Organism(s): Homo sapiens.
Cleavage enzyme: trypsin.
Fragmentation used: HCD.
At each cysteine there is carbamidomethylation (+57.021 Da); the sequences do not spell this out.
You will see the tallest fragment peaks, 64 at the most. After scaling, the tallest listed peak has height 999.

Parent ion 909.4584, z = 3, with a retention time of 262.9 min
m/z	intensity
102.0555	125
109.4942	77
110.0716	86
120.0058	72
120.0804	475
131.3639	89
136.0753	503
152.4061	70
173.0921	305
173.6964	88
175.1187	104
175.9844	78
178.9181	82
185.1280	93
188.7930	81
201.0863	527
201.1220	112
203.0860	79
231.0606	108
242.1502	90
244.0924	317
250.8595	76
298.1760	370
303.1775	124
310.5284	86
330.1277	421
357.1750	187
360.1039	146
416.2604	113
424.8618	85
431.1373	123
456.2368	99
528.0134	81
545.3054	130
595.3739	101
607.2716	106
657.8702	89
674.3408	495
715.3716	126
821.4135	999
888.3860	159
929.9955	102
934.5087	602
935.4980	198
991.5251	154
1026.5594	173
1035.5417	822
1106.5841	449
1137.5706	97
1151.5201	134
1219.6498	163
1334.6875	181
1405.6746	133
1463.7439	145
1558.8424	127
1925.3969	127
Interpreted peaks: imm(E) (102.0555); imm(F) (120.0804); imm(Y) (136.0753); a2+ (173.0921); y1+ (175.1187); LA internal (185.1280); b2+ (201.0863); IQ internal (242.1502); QD internal (244.0924); y2+ (303.1775); b3+ (330.1277); IQD internal (357.1750); y3+ (416.2604); y4+ (545.3054); y5+ (674.3408); y6+ (821.4135); b9+ (888.3860); y7+ (934.5087); y8+ (1035.5417); y9+ (1106.5841); y10+ (1219.6498); y11+ (1334.6875)
First choice: AEEITSDAAYVIQDLATLFEELQR as its M+1 isotope, 0.90
Modifications: none; Monoisotopic mass: 2724.3494 Da; Matched intensity: 65%; Backbone bonds with an ion: 14 of 23; Protein: HEAT repeat-containing protein 1 (HEATR1, Q9H583); Organism: Homo sapiens; Neutral mass: 2725.353 Da (M+1 peak)